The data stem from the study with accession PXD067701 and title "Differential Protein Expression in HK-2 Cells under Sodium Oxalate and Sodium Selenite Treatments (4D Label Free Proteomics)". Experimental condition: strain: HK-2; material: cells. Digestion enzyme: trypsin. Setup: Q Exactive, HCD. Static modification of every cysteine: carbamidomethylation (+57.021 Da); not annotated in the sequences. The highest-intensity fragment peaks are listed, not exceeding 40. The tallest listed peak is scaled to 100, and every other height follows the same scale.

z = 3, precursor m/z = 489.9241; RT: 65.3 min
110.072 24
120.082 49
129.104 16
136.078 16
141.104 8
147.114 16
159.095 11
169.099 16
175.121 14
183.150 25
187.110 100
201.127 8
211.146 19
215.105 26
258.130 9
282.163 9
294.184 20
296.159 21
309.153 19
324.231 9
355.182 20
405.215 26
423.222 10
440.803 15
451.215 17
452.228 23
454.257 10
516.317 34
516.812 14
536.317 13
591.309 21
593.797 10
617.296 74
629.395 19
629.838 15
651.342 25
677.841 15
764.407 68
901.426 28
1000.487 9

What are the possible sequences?
- LPAWVHFPDTER - firm

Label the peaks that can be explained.
175.121 (y1); 405.215 (y3); 617.296 (y5); 309.153 (y5^2+); 901.426 (y7); 451.215 (y7^2+); 1000.487 (y8); 593.797 (y9^2+); 677.841 (y11^2+); 452.228 (y11^3+); 211.146 (b2); 183.150 (a2); 355.182 (internal PAW); 423.222 (internal WVH); 591.309 (internal PAWVH); 110.072 (H immonium); 120.082 (F immonium); 159.095 (W immonium)